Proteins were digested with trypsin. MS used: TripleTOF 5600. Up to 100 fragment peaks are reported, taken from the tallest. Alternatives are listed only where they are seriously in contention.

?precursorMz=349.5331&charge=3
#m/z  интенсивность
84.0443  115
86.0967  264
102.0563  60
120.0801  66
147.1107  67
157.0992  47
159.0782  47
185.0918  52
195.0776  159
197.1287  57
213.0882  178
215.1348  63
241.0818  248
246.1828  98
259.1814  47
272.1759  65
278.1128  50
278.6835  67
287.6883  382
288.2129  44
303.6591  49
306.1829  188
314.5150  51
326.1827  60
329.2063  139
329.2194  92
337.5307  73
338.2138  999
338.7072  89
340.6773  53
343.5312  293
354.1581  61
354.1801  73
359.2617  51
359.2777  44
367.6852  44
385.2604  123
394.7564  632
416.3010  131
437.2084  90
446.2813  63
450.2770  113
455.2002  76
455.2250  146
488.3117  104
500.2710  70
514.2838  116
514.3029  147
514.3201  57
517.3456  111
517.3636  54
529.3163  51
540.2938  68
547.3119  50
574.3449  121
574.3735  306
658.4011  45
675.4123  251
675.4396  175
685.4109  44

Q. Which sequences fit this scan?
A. EEITGTLRK (0.99)

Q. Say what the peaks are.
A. 84.0443 -> immonium E-H2O, 86.0967 -> immonium L/I, 102.0563 -> a1, 147.1107 -> y1, 159.0782 -> internal-TG, 241.0818 -> b2-H2O, 259.1814 -> y4^2, 278.6835 -> y5-H2O^2, 287.6883 -> y5^2, 329.2063 -> y6-H2O^2, 338.2138 -> y6^2, 343.5312 -> precursor-H2O^3, 394.7564 -> y7^2, 416.3010 -> y3, 450.2770 -> y8-H2O^2, 455.2250 -> b4-H2O, 517.3456 -> y4, 574.3735 -> y5, 658.4011 -> y6-NH3, 675.4123 -> y6

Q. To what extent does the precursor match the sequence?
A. The error is +0.7 ppm relative to the theoretical m/z of 349.5329.

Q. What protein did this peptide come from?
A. Talin-1 (TLN1, Q9Y490), residues 139 to 147.